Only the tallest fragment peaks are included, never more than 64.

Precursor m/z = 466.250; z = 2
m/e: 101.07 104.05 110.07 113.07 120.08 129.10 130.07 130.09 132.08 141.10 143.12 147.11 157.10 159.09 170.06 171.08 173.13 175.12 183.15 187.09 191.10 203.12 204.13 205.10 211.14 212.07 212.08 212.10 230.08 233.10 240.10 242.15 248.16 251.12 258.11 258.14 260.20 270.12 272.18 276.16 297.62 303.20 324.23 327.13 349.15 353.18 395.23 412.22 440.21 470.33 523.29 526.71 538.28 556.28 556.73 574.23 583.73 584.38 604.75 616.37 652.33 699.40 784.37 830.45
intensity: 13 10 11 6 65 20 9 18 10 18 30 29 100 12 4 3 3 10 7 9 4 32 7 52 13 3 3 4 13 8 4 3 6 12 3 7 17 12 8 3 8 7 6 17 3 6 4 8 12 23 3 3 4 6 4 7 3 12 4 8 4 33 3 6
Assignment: TMDNPLLK
Posterior probability: 0.99
Other candidates: none found
PTMs: none
Monoisotopic mass: 930.4845 Da
Intensity explained: 33%
Cleavages seen: 6 of 7
Source protein: Beta-soluble NSF attachment protein (NAPB, Q9H115)
Stretches of unproven order: P5-L6
Interpreted peaks: y1 147.11 | y2 260.20 | y4 470.33 | y5 584.38 | y6 699.40 | y7 830.45 | b2 233.10 | y1-H2O 129.10 | y1-NH3 130.09 | a2 205.10 | int. PLL 324.23 | int. DNP 327.13 | int. DNPL 440.21 | immonium M 104.05

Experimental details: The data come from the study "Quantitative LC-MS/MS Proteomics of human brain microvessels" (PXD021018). This one is from Homo sapiens. Experimental condition: material: brain microvessels; extract: tryptic peptides (FASP). Protease used: trypsin. For these measurements the instrument was Q Exactive HF and fragmentation was done by HCD.